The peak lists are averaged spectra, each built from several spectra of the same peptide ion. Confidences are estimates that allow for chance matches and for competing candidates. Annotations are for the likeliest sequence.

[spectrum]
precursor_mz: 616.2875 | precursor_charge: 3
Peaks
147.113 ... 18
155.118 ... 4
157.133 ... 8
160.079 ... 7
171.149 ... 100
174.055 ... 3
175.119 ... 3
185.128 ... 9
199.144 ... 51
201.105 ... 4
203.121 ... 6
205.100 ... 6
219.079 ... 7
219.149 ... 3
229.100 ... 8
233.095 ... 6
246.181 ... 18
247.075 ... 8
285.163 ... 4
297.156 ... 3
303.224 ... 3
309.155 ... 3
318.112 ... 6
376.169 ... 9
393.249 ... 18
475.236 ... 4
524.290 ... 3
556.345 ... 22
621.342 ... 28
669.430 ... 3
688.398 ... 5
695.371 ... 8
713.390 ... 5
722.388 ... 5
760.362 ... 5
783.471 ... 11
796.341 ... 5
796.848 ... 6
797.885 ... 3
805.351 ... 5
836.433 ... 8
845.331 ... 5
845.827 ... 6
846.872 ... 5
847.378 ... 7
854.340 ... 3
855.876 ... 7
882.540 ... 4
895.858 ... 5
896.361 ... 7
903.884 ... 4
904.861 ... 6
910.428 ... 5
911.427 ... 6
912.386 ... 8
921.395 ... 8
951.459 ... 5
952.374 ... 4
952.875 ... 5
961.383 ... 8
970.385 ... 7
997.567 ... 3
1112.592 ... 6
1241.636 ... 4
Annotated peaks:
y1	147.113
a2	171.149
b2	199.144
int PM-CO	201.105
int PM	229.100
y2	246.181
int PMF	376.169
y3	393.249
int PMFV	475.236
y4	524.290
y5	621.342
y6	722.388
y7	836.433
y8	951.459
ID: VVM(ox)T(ph)GPSKDNTPMFVK - 0.55; VVM(ox)TGPS(ph)KDNTPMFVK - 0.45
Too few site-determining ions to place the modification firmly.
Source protein: Glyceraldehyde-3-phosphate dehydrogenase A (gapA, P0A9B2)
Residues: 117-132
Organism: Escherichia coli

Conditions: The sample originates from Escherichia coli. Precursor fragmentation: HCD.